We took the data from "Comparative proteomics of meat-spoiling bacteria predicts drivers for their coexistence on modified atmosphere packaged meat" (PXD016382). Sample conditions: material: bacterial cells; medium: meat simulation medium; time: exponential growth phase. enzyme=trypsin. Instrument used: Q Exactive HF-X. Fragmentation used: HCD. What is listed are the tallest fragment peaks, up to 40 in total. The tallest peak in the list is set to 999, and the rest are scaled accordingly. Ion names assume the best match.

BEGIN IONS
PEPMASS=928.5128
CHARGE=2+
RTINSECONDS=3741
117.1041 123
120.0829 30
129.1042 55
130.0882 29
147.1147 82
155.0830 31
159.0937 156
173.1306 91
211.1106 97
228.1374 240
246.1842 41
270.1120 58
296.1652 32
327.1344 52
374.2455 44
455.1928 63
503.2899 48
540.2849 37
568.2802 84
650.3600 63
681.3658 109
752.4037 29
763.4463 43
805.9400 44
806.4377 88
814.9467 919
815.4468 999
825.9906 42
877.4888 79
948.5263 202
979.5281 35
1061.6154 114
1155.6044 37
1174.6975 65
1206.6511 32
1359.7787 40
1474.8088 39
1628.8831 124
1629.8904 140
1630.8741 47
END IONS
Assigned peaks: y1+ = 147.1147, y2+ = 246.1842, y3+ = 374.2455, y4+ = 503.2899, y5+ = 650.3600, y6+ = 763.4463, y7+ = 877.4888, y8+ = 948.5263, y9+ = 1061.6154, y10+ = 1174.6975, y12+ = 1359.7787, y13+ = 1474.8088, y15+ = 1628.8831, y15++ = 814.9467, b2+ = 228.1374, b10+ = 979.5281, y1-H2O+ = 129.1042, y1-NH3+ = 130.0882, y15-H2O++ = 805.9400, y15-NH3++ = 806.4377, b2-NH3+ = 211.1106, int(PG) = 155.0830, int(PGN[Deamidated]) = 270.1120, int(PGN[Deamidated]G) = 327.1344, int(PGN[Deamidated]GQ) = 455.1928, int(PGN[Deamidated]GQL) = 568.2802, F immonium = 120.0829, y15++ isotope = 815.4468, y15+ isotope = 1629.8904
Best match: VQPGN[Deamidated]GQLIANLFEQVK
Confidence: 99%
Formula: C83H134N22O26 | Cleavages seen: 13 of 16 | Protein: Arginine repressor (argR, A0ABS7V6H2) | Observed mass: 1855.011 Da